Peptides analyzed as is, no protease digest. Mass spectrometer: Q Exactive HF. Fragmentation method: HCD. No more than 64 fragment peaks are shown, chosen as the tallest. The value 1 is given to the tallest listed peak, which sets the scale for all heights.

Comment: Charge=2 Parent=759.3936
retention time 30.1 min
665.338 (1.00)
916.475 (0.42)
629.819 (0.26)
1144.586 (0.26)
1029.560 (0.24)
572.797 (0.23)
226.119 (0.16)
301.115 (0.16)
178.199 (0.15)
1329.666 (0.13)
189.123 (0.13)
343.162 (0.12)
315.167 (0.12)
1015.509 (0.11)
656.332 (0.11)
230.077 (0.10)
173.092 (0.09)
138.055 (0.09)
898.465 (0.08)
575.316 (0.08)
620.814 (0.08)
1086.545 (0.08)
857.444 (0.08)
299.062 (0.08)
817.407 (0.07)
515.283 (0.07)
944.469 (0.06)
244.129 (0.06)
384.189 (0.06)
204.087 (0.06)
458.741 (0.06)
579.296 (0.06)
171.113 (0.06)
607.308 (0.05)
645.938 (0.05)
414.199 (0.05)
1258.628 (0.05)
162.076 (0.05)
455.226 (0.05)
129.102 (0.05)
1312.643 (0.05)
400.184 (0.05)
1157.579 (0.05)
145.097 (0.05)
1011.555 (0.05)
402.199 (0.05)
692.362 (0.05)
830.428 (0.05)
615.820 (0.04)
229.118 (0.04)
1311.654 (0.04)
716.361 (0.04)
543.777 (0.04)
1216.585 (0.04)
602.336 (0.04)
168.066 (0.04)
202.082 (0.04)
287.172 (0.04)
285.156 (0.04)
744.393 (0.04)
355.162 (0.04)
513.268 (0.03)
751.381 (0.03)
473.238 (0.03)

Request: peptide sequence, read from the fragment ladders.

Precursor at m/z 759.3936 and 2+, hence neutral mass 1516.773 Da.

b series from the N-terminal end, starting value H+ (1.007):
b2 173.092: +172.085 = a gap that could be A + T
b3 244.129: +71.037 = A
b4 315.167: +71.038 = A
b5 402.199: +87.032 = S
b6 473.238: +71.039 = A
b8 716.361: +243.123 = a gap that could be D + K, or R + S
b9 817.407: +101.046 = T
b10 916.475: +99.068 = V
b11 1029.560: +113.085 = L/I
b12 1144.586: +115.026 = D
b13 1258.628: +114.042 = N
b14 1329.666: +71.038 = A
Remainder from the last b ion to MH+ minus water: 170.10 = a gap that could be A + V, or G + L/I

Putting the steps together: [gap 172.085]AASA[gap 243.123]TVLDNA[gap 170.10]. This is not a full sequence. L is written for L/I.

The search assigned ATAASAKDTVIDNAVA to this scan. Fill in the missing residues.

Gap 172.085 -> AT (172.085)
Gap 243.123 -> KD (243.122)
Gap 170.10 -> VA (170.106)
Peptide mass: 1516.773 Da (calculated).

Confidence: 99%
Annotation: 145.097 is a2; 171.113 is y2-H2O; 173.092 is b2; 189.123 is y2; 202.082 is internal DN-CO; 226.119 is b3-H2O; 229.118 is internal ID; 230.077 is internal DN; 244.129 is b3; 285.156 is internal NAV; 287.172 is a4; 301.115 is internal DNA; 315.167 is b4; 343.162 is internal IDN; 384.189 is b5-H2O; 400.184 is internal DNAV; 402.199 is b5; 414.199 is internal IDNA; 455.226 is b6-H2O; 458.741 is b10^2+; 473.238 is b6; 515.283 is b11^2+; 572.797 is b12^2+; 620.814 is b13-H2O^2+; 629.819 is b13^2+; 656.332 is b14-H2O^2+; 665.338 is b14^2+; 716.361 is b8; 817.407 is b9; 898.465 is b10-H2O; 916.475 is b10; 1011.555 is b11-H2O; 1029.560 is b11; 1144.586 is b12; 1258.628 is b13; 1311.654 is b14-H2O; 1312.643 is b14-NH3; 1329.666 is b14